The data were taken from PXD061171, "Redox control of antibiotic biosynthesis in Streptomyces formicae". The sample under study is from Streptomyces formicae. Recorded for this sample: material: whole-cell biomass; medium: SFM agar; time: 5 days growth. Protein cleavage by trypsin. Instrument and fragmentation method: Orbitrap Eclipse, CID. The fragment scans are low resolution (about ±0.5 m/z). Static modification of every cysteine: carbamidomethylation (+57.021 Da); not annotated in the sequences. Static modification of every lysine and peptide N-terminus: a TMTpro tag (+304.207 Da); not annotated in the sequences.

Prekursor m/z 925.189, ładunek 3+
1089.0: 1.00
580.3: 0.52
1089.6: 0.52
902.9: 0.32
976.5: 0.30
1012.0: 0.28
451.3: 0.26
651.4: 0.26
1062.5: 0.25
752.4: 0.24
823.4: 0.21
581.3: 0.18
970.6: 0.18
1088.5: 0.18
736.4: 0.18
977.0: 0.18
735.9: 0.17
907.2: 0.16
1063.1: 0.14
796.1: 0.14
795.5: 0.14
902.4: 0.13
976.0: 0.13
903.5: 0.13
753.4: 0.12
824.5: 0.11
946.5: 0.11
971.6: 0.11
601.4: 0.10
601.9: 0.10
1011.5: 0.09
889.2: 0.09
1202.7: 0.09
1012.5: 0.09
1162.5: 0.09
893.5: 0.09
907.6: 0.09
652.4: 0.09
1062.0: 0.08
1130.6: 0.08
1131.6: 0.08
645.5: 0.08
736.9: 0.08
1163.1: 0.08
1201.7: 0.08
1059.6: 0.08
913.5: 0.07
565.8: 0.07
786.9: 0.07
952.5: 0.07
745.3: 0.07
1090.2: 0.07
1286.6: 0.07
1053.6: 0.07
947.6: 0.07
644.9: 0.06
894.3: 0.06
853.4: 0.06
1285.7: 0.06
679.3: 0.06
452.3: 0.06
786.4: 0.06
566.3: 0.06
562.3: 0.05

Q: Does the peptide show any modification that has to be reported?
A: None.

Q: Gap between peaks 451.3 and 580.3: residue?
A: Here the gap is 129.0, a match for glutamate (E) with its residue mass of 129.0.

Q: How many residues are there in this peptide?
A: Length: 21 residues.

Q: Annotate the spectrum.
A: y_1 at 451.3 | y_1 isotope at 452.3 | y_2-H2O at 562.3 | y_2 at 580.3 | y_2 isotope at 581.3 | b_10++ at 644.9 | y_3 at 651.4 | y_3 isotope at 652.4 | b_12-H2O++ at 735.9 | y_4 at 752.4 | y_4 isotope at 753.4 | b_13++ at 795.5 | y_5 at 823.4 | y_5 isotope at 824.5 | b_15-H2O++ at 893.5 | b_15++ at 902.9 | b_6 at 946.5 | b_6 isotope at 947.6 | y_6-H2O at 952.5 | y_6 at 970.6 | y_6 isotope at 971.6 | b_16++ at 976.5 | b_17++ at 1012.0 | b_7 at 1059.6 | b_18++ or y_18-H2O++ at 1062.0 | b_19-H2O++ at 1089.0 | b_8 at 1130.6 | b_9 at 1201.7 | y_9 at 1285.7

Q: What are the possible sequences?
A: DVNLTVLAASSLTDVFATAEK
ID confidence: 0.99
Competing matches: none found

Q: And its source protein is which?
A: Molybdenum ABC transporter, periplasmic molybdenum-binding protein ModA (KY5_2512c, A0A291Q6W7), residues 45 to 65.